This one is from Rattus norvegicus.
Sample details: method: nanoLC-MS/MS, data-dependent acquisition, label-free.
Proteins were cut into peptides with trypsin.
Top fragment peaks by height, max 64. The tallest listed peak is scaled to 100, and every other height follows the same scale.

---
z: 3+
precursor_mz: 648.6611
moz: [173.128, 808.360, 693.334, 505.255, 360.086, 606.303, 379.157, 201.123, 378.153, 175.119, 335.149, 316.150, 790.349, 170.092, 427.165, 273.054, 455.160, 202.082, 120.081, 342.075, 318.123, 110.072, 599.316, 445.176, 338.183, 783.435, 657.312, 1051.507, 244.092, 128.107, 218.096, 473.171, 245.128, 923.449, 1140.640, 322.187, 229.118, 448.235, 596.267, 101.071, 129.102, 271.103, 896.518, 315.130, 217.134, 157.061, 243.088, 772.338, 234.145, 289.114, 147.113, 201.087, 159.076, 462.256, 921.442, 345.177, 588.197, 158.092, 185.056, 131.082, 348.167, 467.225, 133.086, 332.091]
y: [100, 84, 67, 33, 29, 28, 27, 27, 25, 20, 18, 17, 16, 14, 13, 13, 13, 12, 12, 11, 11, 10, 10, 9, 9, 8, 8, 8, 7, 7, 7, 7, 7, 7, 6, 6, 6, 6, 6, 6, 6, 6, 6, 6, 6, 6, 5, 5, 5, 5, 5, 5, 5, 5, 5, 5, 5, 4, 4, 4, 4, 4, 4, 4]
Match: SISNSAEDPFIAIHVESK (0.90)
Precursor error: -1.1 ppm
Bonds covered: 8 of 17
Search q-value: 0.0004
Observed mass: 1942.961 Da
Termini: one end was not made by the enzyme
Order taken from the database: S1-I2, S3-D8, P9-F10, A12-I13, V15-E16
Ions assigned: 173.128 = a2, 201.123 = b2, 316.150 = int VES, 120.081 = F immonium, 110.072 = H immonium, 599.316 = y5, 783.435 = y7, 1140.640 = y10, 322.187 = int AIH, 129.102 = y1-H2O, 271.103 = int SNS-H2O, 896.518 = y8, 234.145 = y2, 289.114 = int SNS, 147.113 = y1, 462.256 = y4, 345.177 = y3-H2O